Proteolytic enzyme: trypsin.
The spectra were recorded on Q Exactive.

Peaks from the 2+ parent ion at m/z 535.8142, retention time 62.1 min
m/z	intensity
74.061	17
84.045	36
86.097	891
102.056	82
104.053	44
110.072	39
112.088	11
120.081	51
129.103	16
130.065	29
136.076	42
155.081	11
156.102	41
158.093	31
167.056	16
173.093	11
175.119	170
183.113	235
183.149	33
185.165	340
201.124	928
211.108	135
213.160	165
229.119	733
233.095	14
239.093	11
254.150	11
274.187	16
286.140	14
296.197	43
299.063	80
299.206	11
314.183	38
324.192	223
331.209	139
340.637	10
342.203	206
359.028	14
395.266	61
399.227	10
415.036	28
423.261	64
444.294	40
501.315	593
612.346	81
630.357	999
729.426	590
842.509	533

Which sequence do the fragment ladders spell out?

With a charge of 2+, the precursor at m/z 535.8142 amounts to 1069.614 Da as a neutral molecule.

Series: y; read from: C-terminus; start: water plus a proton (19.018):
y1 175.119: +156.101 = R
y2 274.187: +99.068 = V
y3 331.209: +57.022 = G
y4 444.294: +113.085 = L/I
y5 501.315: +57.021 = G
y6 630.357: +129.042 = E
y7 729.426: +99.069 = V
y8 842.509: +113.083 = L/I
Going from the last y ion to the whole peptide (MH+): 228.11 = a mass that would fit D + L/I, or E + V, or M + P

b series, N-terminal residue first, counted from a proton (1.007):
b2 229.119: +228.112 = a mass that would fit D + L/I, or E + V, or M + P
b3 342.203: +113.084 = L/I

So far the sequence reads {228.112}LVEGLGVR, with masses in place of the unread parts. L = Leu or Ile.

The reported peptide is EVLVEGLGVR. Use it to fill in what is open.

EV accounts for the 228.112 gap (calc. 228.111).
The peptide's calculated mass is 1069.613 Da.

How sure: firm
Marked peaks:
mz,ion
175.119,y1
274.187,y2
331.209,y3
444.294,y4
501.315,y5
630.357,y6
729.426,y7
842.509,y8
229.119,b2
342.203,b3
158.093,y1-NH3
314.183,y3-NH3
612.346,y6-H2O
211.108,b2-H2O
324.192,b3-H2O
423.261,b4-H2O
102.056,a1
201.124,a2
185.165,internal-VL-CO
213.160,internal-VL
286.140,internal-VEG
399.227,internal-LVEG
84.045,immonium E-H2O
86.097,immonium L/I
112.088,immonium R-NH3